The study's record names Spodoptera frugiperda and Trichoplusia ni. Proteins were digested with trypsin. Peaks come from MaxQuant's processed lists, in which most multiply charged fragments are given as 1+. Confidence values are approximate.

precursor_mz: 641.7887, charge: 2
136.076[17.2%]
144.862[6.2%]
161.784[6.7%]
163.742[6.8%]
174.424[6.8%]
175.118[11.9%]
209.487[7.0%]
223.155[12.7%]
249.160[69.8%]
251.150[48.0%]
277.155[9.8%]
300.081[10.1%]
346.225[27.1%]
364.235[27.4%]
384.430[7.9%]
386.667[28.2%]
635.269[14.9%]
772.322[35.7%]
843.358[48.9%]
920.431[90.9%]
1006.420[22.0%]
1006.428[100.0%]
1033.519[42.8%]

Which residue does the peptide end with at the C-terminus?
Arginine, symbol R.

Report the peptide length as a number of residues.
Peptide length = 10 residues.

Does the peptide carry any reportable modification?
Nope.

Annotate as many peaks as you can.
ion	m/z
y1 +R	175.118
y5	635.269
y6 +H	772.322
y6++	386.667
y7 +A	843.358
y8 +Y	1006.420
b2 +YI	277.155
a2	249.160
Imm-Y	136.076

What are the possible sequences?
YIYAHDETDR 99%